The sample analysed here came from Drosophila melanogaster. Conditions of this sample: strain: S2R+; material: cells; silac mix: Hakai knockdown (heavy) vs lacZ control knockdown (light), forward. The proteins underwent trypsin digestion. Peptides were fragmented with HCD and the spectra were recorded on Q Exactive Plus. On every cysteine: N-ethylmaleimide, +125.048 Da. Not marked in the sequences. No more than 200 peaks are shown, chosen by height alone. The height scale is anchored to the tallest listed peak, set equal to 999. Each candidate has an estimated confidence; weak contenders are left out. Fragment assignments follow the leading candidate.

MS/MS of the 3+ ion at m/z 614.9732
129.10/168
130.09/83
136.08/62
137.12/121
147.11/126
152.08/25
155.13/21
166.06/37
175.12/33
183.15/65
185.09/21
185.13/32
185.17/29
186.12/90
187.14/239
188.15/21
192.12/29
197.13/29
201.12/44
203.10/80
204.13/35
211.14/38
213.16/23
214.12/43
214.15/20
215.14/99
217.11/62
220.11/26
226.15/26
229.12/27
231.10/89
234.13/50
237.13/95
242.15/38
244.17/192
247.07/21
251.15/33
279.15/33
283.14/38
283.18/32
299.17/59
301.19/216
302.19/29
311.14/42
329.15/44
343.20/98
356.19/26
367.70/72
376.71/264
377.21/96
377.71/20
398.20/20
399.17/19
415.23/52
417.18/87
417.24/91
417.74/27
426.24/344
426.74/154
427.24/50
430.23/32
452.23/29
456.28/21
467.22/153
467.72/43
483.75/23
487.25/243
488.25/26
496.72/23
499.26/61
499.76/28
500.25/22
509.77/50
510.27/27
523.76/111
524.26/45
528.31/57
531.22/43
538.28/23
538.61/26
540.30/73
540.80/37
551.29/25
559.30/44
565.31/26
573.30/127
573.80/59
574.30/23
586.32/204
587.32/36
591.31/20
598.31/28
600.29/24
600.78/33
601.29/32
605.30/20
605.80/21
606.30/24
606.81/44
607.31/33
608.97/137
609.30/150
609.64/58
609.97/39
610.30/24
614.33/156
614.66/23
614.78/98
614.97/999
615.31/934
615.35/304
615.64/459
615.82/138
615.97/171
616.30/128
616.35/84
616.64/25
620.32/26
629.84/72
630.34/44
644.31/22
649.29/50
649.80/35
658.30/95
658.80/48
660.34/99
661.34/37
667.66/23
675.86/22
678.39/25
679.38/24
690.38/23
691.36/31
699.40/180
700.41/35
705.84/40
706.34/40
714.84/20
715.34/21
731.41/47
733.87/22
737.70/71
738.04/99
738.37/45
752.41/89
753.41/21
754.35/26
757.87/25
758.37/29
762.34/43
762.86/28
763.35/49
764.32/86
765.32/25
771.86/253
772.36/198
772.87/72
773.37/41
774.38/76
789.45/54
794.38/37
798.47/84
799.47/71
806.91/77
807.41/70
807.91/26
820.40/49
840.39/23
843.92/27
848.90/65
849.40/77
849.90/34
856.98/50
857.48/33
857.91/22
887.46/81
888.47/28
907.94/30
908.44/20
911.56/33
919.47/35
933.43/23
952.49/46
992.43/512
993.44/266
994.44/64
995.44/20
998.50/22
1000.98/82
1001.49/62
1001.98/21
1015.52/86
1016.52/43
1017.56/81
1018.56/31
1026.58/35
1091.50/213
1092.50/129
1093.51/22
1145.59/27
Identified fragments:
147.11  y1 +K
204.13  y2 +G
301.19  y3 +P
415.23  y4 +N
528.31  y5 +I
752.41  y7 +HS
376.71  y7++
426.24  y8++ +V
483.75  y9++ +D
540.30  y10++ +I
675.86  y12++ +RD
806.91  y14++ +FD
538.28  y14+++
231.10  b2 +TE
649.29  b5 +FDR
764.32  b6 +D
992.43  b8 +ID
496.72  b8++
1091.50  b9 +V
658.30  b11++ +HS
714.84  b12++ +I
771.86  b13++ +N
820.40  b14++ +P
848.90  b15++ +G
129.10  y1-H2O
130.09  y1-NH3
186.12  y2-H2O
283.18  y3-H2O
398.20  y4-NH3
299.17  y6-H2O++
367.70  y7-H2O++
417.24  y8-H2O++
705.84  b12-H2O++
762.86  b13-H2O++
763.35  b13-NH3++
840.39  b15-NH3++
203.10  a2
608.97  prec-H2O+++
614.97  prec+++
201.12  SI internal
229.12  DI internal
237.13  VH internal
452.23  HSIN internal
500.25  DRDI internal
302.19  y3 isotope
377.21  y7++ isotope
377.71  y7++ 2nd isotope
417.74  y8-H2O++ isotope
426.74  y8++ isotope
427.24  y8++ 2nd isotope
538.61  y14+++ isotope
540.80  y10++ isotope
609.30  prec-H2O+++ isotope
609.64  prec-H2O+++ 2nd isotope
609.97  prec-H2O+++ 3rd isotope
615.31  prec+++ isotope
615.64  prec+++ 2nd isotope
615.97  prec+++ 3rd isotope
658.80  b11++ isotope
706.34  b12-H2O++ isotope
715.34  b12++ isotope
753.41  y7 isotope
765.32  b6 isotope
772.36  b13++ isotope
772.87  b13++ 2nd isotope
773.37  b13++ 3rd isotope
807.41  y14++ isotope
807.91  y14++ 2nd isotope
849.40  b15++ isotope
849.90  b15++ 2nd isotope
993.44  b8 isotope
994.44  b8 2nd isotope
995.44  b8 3rd isotope
1092.50  b9 isotope
1093.51  b9 2nd isotope
First choice: TEFDRDIDVHSINPGK 99%
Elemental formula: C79H123N23O28 | Monoisotopic mass: 1841.8908 Da | Error: +3.8 ppm | Cleavages seen: 12 of 15 | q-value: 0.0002 | Residues the ladder does not order: T1-E2, F3-D4, H10-S11